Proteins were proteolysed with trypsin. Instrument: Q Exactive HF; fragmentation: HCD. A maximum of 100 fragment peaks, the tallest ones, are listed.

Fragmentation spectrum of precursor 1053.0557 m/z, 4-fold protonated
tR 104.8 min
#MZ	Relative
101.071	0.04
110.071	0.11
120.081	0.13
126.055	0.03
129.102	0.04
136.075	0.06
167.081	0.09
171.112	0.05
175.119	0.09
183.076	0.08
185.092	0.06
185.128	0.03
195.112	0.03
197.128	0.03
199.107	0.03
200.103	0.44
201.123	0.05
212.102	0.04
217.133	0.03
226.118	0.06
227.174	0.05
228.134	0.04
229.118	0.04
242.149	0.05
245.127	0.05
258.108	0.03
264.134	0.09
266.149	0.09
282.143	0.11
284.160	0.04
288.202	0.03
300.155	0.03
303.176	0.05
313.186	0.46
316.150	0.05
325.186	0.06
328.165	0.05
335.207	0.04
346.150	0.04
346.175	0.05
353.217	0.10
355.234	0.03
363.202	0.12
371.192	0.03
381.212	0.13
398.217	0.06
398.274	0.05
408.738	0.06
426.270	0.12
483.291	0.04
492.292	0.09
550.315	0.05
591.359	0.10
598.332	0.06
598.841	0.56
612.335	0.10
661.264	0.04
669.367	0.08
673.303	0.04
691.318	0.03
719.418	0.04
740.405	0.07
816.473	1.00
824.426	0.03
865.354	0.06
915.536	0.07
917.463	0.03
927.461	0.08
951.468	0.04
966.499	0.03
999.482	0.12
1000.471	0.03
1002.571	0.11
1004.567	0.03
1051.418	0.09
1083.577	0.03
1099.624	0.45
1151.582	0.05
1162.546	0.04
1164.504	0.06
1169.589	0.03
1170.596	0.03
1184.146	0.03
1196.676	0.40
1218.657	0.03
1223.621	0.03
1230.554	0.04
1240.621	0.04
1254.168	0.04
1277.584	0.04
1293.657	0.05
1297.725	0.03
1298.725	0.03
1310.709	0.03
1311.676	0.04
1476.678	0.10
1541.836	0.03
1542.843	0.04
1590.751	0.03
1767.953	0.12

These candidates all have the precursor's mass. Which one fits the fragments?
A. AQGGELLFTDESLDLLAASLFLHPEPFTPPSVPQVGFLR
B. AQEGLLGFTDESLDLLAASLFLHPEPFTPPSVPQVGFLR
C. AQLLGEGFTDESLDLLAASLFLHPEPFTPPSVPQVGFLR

AQLLGEGFTDESLDLLAASLFLHPEPFTPPSVPQVGFLR, listed as C. How many b and y ions does each candidate match? 23 for A, 24 for B and 26 for C.

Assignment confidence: 99%
Fragment annotation: [(175.119, "y1"), (288.202, "y2"), (492.292, "y4"), (591.359, "y5"), (719.418, "y6"), (816.473, "y7"), (408.738, "y7^2"), (915.536, "y8"), (1002.571, "y9"), (1099.624, "y10"), (550.315, "y10^2"), (1196.676, "y11"), (598.841, "y11^2"), (1297.725, "y12"), (1541.836, "y14"), (1767.953, "y16"), (1218.657, "y22^2"), (1254.168, "y23^2"), (1310.709, "y24^2"), (200.103, "b2"), (313.186, "b3"), (426.270, "b4"), (483.291, "b5"), (612.335, "b6"), (917.463, "b9"), (1476.678, "b14"), (183.076, "b2-NH3"), (1230.554, "b12-H2O"), (398.274, "a4"), (167.081, "int(PS-H2O)"), (171.112, "int(LG)"), (185.092, "int(PS)"), (185.128, "int(LA)"), (195.112, "int(PP)"), (197.128, "int(VP)"), (199.107, "int(TP)"), (201.123, "int(SL)"), (217.133, "int(PF-CO)"), (226.118, "int(PQ)"), (227.174, "int(LL)"), (228.134, "int(QV)"), (229.118, "int(LD)"), (242.149, "int(QL)"), (245.127, "int(PF)"), (264.134, "int(PPS-H2O)"), (266.149, "int(PSV-H2O)"), (282.143, "int(PPS)"), (284.160, "int(PSV)"), (300.155, "int(LGE)"), (316.150, "int(SLD)"), (325.186, "int(VPQ)"), (328.165, "int(PFT-H2O)"), (346.175, "int(PFT)"), (355.234, "int(QLL)"), (381.212, "int(PPSV)"), (398.217, "int(FLH)"), (101.071, "immonium Q"), (110.071, "immonium H"), (120.081, "immonium F"), (1298.725, "y12 isotope"), (1542.843, "y14 isotope")]